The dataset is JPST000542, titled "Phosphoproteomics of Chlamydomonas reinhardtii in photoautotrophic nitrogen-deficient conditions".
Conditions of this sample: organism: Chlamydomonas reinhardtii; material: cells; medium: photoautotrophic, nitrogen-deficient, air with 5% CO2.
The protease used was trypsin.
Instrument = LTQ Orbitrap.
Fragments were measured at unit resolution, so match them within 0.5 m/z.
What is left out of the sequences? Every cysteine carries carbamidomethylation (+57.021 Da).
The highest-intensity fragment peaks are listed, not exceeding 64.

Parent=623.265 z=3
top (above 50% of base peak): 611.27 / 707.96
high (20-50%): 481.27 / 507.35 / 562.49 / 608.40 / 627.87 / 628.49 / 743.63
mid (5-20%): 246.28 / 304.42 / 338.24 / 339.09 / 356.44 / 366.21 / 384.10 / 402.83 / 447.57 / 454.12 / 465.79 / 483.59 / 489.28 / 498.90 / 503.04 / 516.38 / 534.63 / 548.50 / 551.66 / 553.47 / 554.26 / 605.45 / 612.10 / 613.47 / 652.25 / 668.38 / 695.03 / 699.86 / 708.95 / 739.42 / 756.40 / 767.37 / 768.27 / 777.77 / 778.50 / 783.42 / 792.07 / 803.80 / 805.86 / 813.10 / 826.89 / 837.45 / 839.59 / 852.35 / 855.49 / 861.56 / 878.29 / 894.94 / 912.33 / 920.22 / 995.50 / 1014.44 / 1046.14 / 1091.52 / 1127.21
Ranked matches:
1. QSS(+79.97)ACLGATGSCPAHGVK [more likely than not, 75%]
2. QS(+79.97)SACLGATGSCPAHGVK [less likely, 20%]
Localization is not certain.
Neutral mass: 1866.773 Da
Marked peaks (first sequence): y2 246.28; y6 608.40; y7 768.27; y8 855.49; y9 912.33; y13²⁺ 627.87; y14²⁺ 707.96; y15²⁺ 743.63; y16²⁺ 826.89; b4 454.12; b15²⁺ 783.42; y12-H2O²⁺ 562.49; y16-H3PO4²⁺ 777.77; b5-H3PO4 516.38; b7-NH3 767.37; b17-H2O²⁺ 852.35; a7 756.40; y10²⁺ or b10²⁺ 507.35; y8-H2O or b8-H2O 837.45; b17²⁺ or y17-H2O²⁺ 861.56; b10-H2O or y10-H2O 995.50